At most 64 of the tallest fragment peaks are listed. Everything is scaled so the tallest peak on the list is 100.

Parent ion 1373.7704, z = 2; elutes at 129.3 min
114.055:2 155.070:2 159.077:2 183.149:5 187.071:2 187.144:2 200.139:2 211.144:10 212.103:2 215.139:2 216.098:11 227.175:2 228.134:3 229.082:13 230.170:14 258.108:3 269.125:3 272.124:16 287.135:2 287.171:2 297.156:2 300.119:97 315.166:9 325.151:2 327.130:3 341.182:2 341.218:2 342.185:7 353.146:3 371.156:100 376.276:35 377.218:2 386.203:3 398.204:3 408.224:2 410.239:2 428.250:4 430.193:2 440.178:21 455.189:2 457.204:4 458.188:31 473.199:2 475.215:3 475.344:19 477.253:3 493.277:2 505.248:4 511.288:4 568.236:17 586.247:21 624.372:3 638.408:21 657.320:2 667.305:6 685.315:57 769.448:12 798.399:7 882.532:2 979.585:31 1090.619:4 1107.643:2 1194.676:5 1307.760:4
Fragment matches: [(376.28, "y1 +K(tmt)"), (475.34, "y2 +V"), (638.41, "y3 +Y"), (769.45, "y4 +M"), (882.53, "y5 +L"), (979.59, "y6 +P"), (1107.64, "y7 +Q"), (1194.68, "y8 +S"), (1307.76, "y9 +L"), (114.06, "b1 +(ac)-A"), (229.08, "b2 +D"), (300.12, "b3 +A"), (371.16, "b4 +A"), (458.19, "b5 +S"), (586.25, "b6 +Q"), (685.32, "b7 +V"), (798.40, "b8 +L"), (1090.62, "y7-NH3"), (353.15, "b4-H2O"), (440.18, "b5-H2O"), (568.24, "b6-H2O"), (667.31, "b7-H2O"), (272.12, "a3"), (430.19, "a5"), (657.32, "a7"), (159.08, "internal-AS"), (183.15, "internal-PL-CO"), (187.07, "internal-DA"), (187.14, "internal-LT-CO"), (200.14, "internal-QV-CO"), (211.14, "internal-PL"), (215.14, "internal-LT"), (216.10, "internal-SQ"), (227.18, "internal-LL"), (228.13, "internal-QV"), (258.11, "internal-DAA"), (269.13, "internal-ASQ-H2O"), (287.14, "internal-ASQ"), (297.16, "internal-SQV-H2O"), (315.17, "internal-SQV"), (341.22, "internal-QVL"), (342.19, "internal-PLM"), (386.20, "internal-ASQV"), (428.25, "internal-SQVL"), (505.25, "internal-PLMY"), (230.17, "intact tag")]
Suggested sequence: (ac)-ADAASQVLLGSGLTILSQPLMYVK(tmt)
Conf.: 0.99
Modifications: acetylation on the N-terminus and a TMT 6/10/11-plex tag on K24; Molecular formula: C121[13C]4H209N28[15N]O37S; Calculated mass: 2745.5189 Da; Intensity explained: 93%; Bonds covered: 17 of 23; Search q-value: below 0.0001; Protein: Mitochondrial carrier homolog 2 (MTCH2, Q9Y6C9); Protein positions: 2-25; Observed mass: 2745.526 Da; Order not fixed by the main ion series: L9-I15

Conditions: Biological source: Homo sapiens. Experimental condition: run type: fraction series; material: cells; fraction: 7. The proteins had been digested by trypsin. Run on Q Exactive HF, fragmented with HCD.